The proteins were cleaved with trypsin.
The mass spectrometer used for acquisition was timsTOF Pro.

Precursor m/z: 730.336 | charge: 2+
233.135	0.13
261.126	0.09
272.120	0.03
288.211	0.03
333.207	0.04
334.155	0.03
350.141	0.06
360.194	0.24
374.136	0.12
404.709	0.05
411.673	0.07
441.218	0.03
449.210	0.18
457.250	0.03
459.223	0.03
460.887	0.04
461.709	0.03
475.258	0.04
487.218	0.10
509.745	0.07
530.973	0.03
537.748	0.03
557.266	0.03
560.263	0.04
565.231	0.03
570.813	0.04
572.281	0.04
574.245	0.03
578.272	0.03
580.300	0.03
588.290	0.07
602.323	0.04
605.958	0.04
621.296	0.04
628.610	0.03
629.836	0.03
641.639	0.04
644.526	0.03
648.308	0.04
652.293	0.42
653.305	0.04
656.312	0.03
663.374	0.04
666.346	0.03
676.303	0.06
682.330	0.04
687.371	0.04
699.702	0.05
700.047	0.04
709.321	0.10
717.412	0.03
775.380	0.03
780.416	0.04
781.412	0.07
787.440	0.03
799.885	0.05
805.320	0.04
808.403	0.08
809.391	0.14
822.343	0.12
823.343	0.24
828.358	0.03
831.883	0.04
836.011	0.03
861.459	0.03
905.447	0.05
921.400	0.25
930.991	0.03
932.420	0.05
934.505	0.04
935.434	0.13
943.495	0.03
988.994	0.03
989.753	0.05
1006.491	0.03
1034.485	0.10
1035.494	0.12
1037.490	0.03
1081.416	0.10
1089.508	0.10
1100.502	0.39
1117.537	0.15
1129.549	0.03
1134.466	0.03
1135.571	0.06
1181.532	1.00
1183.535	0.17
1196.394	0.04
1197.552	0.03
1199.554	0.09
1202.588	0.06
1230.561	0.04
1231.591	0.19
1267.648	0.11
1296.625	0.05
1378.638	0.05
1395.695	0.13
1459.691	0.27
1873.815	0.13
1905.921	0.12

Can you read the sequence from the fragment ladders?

Precursor (2+) at m/z 730.336: neutral mass 1458.657 Da.

y series, C-terminal residue first, counted from water plus a proton (19.018):
y? 652.293: +633.275 = a stretch that the mass alone does not identify
y? 1100.502: +448.209 = a stretch that the mass alone does not identify
y? 1199.554: +99.052 = V
Last y -> MH+ (whole peptide): 260.11 = a gap that may be L/I + M(+15.99), or P + Y (this step gives no order)

The b ions, taken from the N-terminus, build up from a proton (1.007):
b2 261.126: +260.119 = a gap that may be L/I + M(+15.99), or P + Y (this step gives no order)
b3 360.194: +99.068 = V
b4 457.250: +97.056 = P
b5 572.281: +115.031 = D
b6 709.321: +137.040 = H
b7 808.403: +99.082 = V
b8 905.447: +97.044 = P
b9 1034.485: +129.038 = E
b10 1181.532: +147.047 = M(+15.99)
Last b -> MH+ - H2O (whole peptide): 260.12 = a gap that may be L/I + M(+15.99), or P + Y (this step gives no order)

So far the sequence reads {260.119}VPDHVPEM(+15.99){260.12}, with masses in place of the unread parts.

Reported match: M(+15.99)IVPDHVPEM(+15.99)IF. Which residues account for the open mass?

The gap of 260.119 is M(+15.99)I, calculated 260.119.
The gap of 260.12 is IF, calculated 260.152.
Whole peptide: calculated 1458.689 Da, measured 1458.657.

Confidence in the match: 0.90
Ions assigned: 652.29 (y5), 1100.50 (y9), 1199.55 (y10 +V), 261.13 (b2 +M(+15.99)I), 360.19 (b3 +V), 457.25 (b4 +P), 572.28 (b5 +D), 709.32 (b6 +H), 808.40 (b7 +V), 404.71 (b7^2+), 905.45 (b8 +P), 1034.49 (b9 +E), 1181.53 (b10 +M(+15.99)), 687.37 (y6-64), 1135.57 (y10-64), 1117.54 (b10-64), 233.14 (a2), 1459.69 (precursor), 374.14 (int. PEM(+15.99)), 449.21 (int. VPDH), 487.22 (int. PEM(+15.99)I), 1035.49 (b9 isotope)